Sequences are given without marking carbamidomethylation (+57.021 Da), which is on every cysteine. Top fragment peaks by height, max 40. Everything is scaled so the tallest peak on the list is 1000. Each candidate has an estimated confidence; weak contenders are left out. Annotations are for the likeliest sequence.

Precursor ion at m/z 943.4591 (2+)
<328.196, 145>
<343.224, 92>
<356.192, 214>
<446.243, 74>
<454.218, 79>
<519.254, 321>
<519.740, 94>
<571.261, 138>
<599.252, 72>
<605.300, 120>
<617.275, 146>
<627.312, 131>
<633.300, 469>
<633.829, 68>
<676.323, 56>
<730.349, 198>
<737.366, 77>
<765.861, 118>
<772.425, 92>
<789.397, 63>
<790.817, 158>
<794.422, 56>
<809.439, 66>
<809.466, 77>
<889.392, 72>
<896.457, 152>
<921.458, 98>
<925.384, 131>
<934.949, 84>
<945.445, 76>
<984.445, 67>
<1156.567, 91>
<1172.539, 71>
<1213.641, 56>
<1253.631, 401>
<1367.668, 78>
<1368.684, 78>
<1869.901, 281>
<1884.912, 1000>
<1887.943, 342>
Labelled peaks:
* 809.439 = y8
* 896.457 = y9
* 1156.567 = y11
* 1253.631 = y12
* 627.312 = y12^2
* 1367.668 = y13
* 765.861 = y14^2
* 356.192 = b4
* 519.254 = b5
* 633.300 = b6
* 730.349 = b7
* 328.196 = a4
* 605.300 = a6
* 934.949 = precursor-NH3^2
Sequences that fit:
  NAGLYNPPYSAQSHPAAK - high, 90%
Modified residues: none; Molecular formula: C84H124N24O26; Calculated mass: 1884.9119 Da; Precursor mass error: -4.4 ppm; Cleavages seen: 6 of 17; Protein: Sorbin and SH3 domain-containing protein 2 (SORBS2, O94875); Taxon: Homo sapiens; Precursor neutral mass: 1884.904 Da

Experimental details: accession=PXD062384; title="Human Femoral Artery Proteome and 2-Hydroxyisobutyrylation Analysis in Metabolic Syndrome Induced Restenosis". The sample derives from Homo sapiens. The proteins had been digested by trypsin. The instrument used was timsTOF Pro. Charge deconvolution was applied to those fragments whose charge was readable.